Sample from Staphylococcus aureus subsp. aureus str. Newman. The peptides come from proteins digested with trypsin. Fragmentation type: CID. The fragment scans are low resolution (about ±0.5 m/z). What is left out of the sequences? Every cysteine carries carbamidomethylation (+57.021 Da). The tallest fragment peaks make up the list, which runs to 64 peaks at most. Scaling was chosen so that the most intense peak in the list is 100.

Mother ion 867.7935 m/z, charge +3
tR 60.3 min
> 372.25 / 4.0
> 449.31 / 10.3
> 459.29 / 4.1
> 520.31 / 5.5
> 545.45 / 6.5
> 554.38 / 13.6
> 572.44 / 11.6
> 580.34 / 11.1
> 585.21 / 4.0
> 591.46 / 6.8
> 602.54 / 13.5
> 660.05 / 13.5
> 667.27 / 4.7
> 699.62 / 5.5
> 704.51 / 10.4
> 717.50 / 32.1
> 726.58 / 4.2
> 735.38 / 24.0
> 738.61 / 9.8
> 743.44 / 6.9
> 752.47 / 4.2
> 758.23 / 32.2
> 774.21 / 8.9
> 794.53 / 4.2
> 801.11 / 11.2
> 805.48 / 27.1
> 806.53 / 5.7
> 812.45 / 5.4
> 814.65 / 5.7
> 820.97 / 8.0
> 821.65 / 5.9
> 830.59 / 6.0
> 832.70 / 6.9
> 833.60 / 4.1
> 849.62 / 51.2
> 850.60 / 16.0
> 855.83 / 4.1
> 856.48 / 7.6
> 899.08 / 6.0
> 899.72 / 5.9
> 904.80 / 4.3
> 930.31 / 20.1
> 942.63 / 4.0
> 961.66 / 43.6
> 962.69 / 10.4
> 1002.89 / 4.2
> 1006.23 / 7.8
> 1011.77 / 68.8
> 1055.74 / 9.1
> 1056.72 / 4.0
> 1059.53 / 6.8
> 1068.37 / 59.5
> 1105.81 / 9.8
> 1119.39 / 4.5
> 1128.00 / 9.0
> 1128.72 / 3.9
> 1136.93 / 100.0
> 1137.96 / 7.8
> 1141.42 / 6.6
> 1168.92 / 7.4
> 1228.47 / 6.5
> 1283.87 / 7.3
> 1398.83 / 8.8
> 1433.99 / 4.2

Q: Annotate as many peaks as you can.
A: y5 = 520.31, y6 = 591.46, y7 = 704.51, y8 = 805.48, y9 = 904.80, y10 = 961.66, y11(2+) = 545.45, y12(2+) = 602.54, y13(2+) = 660.05, y14 = 1433.99, y14(2+) = 717.50, y15(2+) = 774.21, y16(2+) = 830.59, y16(3+) = 554.38, y18(2+) = 930.31, y19(2+) = 1011.77, y20(2+) = 1068.37, y21(2+) = 1136.93, y21(3+) = 758.23, y22(3+) = 801.11, b5 = 580.34, b6 = 743.44, b6(2+) = 372.25, b7 = 814.65, b8 = 942.63, b9 = 1055.74, b10 = 1168.92, b11 = 1283.87, b12 = 1398.83, b14(2+) = 820.97, b15(2+) = 849.62, b16(2+) = 899.08, b18(2+) = 1006.23, b20(2+) = 1105.81, b21(2+) = 1141.42, b23(2+) = 1228.47, b4-H2O = 449.31, y21-H2O(2+) or y21-NH3(2+) = 1128.00, y8+i = 806.53, y10+i = 962.69, b9+i = 1056.72

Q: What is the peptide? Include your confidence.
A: SNKHIYAQIIDDNKGVTLAQASSK [near certain]

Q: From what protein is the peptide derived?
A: Large ribosomal subunit protein uL18 (rplR, A6QJ76), residues 36 to 59.

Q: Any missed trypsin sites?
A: 2 missed, following K3 and K14.